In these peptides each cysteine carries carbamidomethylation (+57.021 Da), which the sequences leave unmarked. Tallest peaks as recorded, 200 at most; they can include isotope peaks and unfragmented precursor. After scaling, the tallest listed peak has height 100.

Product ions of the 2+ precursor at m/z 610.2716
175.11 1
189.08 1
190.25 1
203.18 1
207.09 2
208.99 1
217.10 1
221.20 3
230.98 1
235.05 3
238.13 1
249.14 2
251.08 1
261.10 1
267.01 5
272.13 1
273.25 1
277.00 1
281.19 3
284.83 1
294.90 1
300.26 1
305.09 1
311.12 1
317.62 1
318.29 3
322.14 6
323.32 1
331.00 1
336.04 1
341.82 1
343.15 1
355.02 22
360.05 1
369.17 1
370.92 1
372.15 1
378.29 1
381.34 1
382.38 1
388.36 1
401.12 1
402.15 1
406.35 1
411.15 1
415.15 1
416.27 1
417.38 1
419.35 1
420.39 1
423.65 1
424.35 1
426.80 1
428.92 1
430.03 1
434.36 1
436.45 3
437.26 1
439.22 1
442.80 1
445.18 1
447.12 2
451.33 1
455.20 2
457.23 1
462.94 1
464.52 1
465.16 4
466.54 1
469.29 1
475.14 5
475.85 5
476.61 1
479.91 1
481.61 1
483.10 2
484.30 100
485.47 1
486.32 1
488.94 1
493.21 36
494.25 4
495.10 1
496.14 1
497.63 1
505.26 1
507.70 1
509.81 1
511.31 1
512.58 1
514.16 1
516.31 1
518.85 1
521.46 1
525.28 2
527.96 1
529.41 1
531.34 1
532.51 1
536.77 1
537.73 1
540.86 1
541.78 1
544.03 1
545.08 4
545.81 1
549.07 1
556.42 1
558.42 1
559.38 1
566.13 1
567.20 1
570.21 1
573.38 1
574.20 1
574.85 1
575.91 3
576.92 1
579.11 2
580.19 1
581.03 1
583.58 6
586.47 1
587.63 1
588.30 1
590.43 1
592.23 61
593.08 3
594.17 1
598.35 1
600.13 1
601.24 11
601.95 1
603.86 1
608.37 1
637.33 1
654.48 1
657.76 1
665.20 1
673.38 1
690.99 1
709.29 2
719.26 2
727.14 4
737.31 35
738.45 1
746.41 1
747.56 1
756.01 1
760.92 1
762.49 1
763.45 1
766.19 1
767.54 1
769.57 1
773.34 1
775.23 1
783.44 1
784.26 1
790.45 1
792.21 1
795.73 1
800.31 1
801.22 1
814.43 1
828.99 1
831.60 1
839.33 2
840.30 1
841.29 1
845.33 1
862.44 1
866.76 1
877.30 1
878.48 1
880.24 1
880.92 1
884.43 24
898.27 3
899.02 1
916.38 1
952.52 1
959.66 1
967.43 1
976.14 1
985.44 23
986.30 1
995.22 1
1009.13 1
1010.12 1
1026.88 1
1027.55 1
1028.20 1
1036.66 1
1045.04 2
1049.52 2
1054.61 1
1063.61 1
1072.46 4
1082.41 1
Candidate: FSTFEDGNFR (99%)
Elemental formula: C55H74N14O18
Mass error: -1.6 ppm
Cleavages seen: 6 of 9
Stretches of unproven order: E5-D6, G7-N8, F9-R10
Explained peaks: 235.05 [b2]; 322.14 [y2]; 465.16 [b4-18]; 475.14 [y4-18]; 484.30 [y8-18^2]; 493.21 [y4]; 494.25 [y4+i]; 601.24 [parent-18^2]; 727.14 [b6]; 737.31 [y6]; 738.45 [y6+i]; 884.43 [y7]; 898.27 [b8]; 985.44 [y8]; 986.30 [y8+i]; 1072.46 [y9]

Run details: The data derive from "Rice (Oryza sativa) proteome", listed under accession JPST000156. The sample analysed here came from Oryza sativa. Tryptic digests of cultured rice cell proteins, optionally fractionated by SCX or IEF; nanoLC-MS/MS on an LTQ Orbitrap hybrid ion trap-orbitrap. Sample conditions: material: undifferentiated cultured cells; extract: tryptic digest; fraction: IEF fraction 1. Proteins were proteolysed with trypsin. Measured on LTQ Orbitrap. Fragments were measured at unit resolution, so match them within 0.5 m/z.